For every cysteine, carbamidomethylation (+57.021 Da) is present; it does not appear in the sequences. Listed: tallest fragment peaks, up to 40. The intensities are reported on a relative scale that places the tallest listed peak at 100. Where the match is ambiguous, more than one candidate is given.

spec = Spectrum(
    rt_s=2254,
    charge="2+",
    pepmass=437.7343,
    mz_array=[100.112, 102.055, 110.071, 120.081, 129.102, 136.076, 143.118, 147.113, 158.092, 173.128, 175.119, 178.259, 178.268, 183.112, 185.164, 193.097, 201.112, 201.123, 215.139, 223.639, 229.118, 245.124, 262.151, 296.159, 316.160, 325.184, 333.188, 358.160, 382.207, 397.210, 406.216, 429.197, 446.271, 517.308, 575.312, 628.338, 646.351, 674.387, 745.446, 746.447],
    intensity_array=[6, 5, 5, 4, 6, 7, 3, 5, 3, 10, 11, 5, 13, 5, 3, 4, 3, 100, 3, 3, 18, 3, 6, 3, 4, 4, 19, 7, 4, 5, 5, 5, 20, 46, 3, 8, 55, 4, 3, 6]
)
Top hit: DLEAIASR (very strong, 99%)
Formula: C36H63N11O14
Calculated mass: 873.4556 Da
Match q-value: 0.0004
Protein match: Spectrin beta chain (SPTBN2, A0A096MRI4)
Observed mass: 873.454 Da
Order not fixed by the main ion series: D1-L2
Peak labels:
102.055	imm(E)
158.092	y1-NH3
175.119	y1
201.123	a2
223.639	y4++
229.118	b2
245.124	y2-NH3
262.151	y2
316.160	y3-NH3
333.188	y3
358.160	b3
429.197	b4
446.271	y4
517.308	y5
628.338	y6-H2O
646.351	y6

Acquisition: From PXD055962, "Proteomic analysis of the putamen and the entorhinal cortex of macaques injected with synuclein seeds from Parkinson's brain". The sample: organism: Papio (baboon). Protease for the digest: trypsin. MS2 spectra: HCD, acquired on Orbitrap Fusion Lumos.